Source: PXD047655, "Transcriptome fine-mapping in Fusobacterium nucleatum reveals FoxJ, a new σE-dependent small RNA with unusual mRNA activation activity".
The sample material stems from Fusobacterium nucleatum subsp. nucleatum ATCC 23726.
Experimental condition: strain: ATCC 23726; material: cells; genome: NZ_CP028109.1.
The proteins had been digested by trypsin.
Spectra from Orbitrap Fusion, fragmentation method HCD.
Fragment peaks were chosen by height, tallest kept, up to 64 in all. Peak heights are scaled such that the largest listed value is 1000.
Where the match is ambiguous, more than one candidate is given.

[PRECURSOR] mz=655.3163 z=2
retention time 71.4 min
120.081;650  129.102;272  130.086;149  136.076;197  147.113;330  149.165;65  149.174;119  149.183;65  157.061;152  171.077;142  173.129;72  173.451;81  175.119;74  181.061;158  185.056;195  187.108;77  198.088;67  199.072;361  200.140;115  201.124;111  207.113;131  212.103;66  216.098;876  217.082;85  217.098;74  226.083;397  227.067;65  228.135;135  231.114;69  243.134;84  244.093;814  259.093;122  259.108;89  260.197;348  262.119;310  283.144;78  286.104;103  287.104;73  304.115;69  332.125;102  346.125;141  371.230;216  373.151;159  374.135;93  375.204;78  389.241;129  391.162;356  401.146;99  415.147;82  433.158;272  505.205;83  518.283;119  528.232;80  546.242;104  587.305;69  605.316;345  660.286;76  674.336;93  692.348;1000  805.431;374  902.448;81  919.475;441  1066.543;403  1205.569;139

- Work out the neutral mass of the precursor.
  The expression (m/z − 1.00728) × 2 evaluates to 1308.618 Da.

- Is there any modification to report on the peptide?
  No.

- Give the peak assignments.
  y1+: 147.113
y2+: 260.197
y3+: 389.241
y4+: 518.283
y5+: 605.316
y6+: 692.348
y7+: 805.431
y8+: 919.475
y9+: 1066.543
b2+: 244.093
b3+: 391.162
b4+: 505.205
y1-H2O+: 129.102
y1-NH3+: 130.086
y3-H2O+: 371.230
y5-H2O+: 587.305
y6-H2O+: 674.336
y8-NH3+: 902.448
b2-H2O+: 226.083
b2-NH3+: 227.067
b3-H2O+: 373.151
b3-NH3+: 374.135
a2+: 216.098
internal-IS-CO: 173.129
internal-SE-H2O: 199.072
internal-NI-CO: 200.140
internal-IS: 201.124
internal-SE: 217.082
internal-NI: 228.135
internal-EL: 243.134
internal-EE: 259.093
internal-FN: 262.119
internal-SSE-H2O: 286.104
internal-SSE: 304.115
internal-SEE: 346.125
internal-FNI: 375.204
internal-SSEE: 433.158
immonium F: 120.081

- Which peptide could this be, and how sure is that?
  NEFNISSEELK - very strong, 99%